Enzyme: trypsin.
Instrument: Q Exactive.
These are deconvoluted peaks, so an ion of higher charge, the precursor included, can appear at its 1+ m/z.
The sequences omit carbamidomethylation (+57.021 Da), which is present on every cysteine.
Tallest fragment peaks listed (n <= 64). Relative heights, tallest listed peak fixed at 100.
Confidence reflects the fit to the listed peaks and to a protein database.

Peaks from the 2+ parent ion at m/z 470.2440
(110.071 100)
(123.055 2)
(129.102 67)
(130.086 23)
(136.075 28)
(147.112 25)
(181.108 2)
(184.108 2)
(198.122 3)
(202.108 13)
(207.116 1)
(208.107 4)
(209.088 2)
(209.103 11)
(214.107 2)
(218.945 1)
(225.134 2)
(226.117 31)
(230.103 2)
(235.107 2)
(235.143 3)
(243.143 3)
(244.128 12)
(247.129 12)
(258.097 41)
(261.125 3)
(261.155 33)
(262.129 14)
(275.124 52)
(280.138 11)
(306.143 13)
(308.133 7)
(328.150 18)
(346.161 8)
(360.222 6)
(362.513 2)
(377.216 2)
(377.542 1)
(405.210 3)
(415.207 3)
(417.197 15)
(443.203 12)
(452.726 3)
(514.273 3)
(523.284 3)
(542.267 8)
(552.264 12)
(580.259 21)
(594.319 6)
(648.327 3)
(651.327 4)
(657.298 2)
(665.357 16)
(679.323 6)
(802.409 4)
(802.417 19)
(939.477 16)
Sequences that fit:
1. HHAAYVNK | firm
Formula: C42H62N14O11; Calculated monoisotopic mass: 938.4722 Da; Precursor error: +1.3 ppm; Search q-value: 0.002; Neutral mass: 938.473 Da; Order not shown by the fragments: none
Peak assignments: 147.11 y1; 261.16 y2; 360.22 y3; 523.28 y4; 594.32 y5; 665.36 y6; 802.42 y7; 275.12 b2; 346.16 b3; 417.20 b4; 209.10 b4^2; 580.26 b5; 679.32 b6; 129.10 y1-H2O; 130.09 y1-NH3; 243.14 y2-H2O; 244.13 y2-NH3; 648.33 y6-NH3; 328.15 b3-H2O; 247.13 a2; 552.26 a5; 939.48 prec; 235.11 internal AY; 280.14 internal HAA; 306.14 internal AAY; 405.21 internal AAYV; 443.20 internal HAAY; 110.07 immonium H; 136.08 immonium Y